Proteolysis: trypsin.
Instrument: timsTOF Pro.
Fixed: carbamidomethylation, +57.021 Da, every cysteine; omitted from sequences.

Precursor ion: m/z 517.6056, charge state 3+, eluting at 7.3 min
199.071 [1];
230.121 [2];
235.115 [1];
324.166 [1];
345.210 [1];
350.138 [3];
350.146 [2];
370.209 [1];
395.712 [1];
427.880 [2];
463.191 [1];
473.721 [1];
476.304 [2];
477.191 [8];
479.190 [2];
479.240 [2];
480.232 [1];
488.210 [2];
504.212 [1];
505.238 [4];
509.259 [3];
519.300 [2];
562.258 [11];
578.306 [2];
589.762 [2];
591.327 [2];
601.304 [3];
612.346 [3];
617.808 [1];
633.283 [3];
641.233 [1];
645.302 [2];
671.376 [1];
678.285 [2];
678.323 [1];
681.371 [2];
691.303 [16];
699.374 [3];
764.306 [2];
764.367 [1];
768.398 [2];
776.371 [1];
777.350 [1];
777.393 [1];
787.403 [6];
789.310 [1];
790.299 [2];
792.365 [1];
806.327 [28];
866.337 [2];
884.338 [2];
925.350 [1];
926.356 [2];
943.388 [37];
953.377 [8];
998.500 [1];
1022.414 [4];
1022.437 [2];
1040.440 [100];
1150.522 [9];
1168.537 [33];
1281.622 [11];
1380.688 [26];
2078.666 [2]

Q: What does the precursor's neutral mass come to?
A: That works out to 1549.795 Da: (m/z − 1.00728) × 3.

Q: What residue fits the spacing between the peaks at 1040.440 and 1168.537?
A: gap=128.097; residue=lysine (K); residue mass=128.095

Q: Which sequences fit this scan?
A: AVVIKPHDEGSNER
Match confidence: almost certain
Close rivals: none close

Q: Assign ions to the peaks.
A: 350.15 -> internal PHD, 427.88 -> y11+++, 463.19 -> y8-H2O++, 479.19 -> internal PHDE, 488.21 -> y4-NH3, 505.24 -> y4, 562.26 -> y5, 691.30 -> y6, 789.31 -> y7-NH3, 806.33 -> y7, 926.36 -> y8-NH3, 943.39 -> y8, 1022.44 -> y9-H2O, 1040.44 -> y9, 1150.52 -> y10-H2O, 1168.54 -> y10, 1281.62 -> y11, 1380.69 -> y12